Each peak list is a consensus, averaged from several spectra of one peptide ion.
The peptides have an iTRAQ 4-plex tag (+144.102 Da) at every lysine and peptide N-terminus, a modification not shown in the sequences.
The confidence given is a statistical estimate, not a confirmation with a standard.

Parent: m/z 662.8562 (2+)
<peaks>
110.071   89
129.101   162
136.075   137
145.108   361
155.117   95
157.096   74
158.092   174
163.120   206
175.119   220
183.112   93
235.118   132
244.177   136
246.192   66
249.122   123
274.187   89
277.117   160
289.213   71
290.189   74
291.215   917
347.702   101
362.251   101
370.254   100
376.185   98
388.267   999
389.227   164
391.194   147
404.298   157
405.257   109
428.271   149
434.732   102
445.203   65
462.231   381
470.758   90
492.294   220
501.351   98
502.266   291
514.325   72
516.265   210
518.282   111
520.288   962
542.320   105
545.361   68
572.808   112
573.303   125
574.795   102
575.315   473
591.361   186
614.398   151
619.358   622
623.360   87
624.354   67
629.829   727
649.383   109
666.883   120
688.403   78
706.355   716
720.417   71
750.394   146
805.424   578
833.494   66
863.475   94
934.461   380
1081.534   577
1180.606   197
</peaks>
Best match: VFEVMLATDR, probability 99%
Matched intensity: 48% | Backbone bonds with an ion: 8 of 9 | Residues whose order the peaks leave open: T8-D9
Peaks accounted for:
145.11	tag ion
158.09	y1-NH3
175.12	y1
244.18	b1
249.12	internal FE-CO
277.12	internal FE
376.19	internal FEV
391.19	y3
445.20	y4-NH3
462.23	y4
492.29	a3
520.29	b3
575.32	y5
591.36	a4
619.36	b4
706.36	y6
750.39	b5
805.42	y7
863.48	b6
934.46	y8
1081.53	y9

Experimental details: Species: Plasmodium falciparum. For these spectra the fragmentation method was HCD.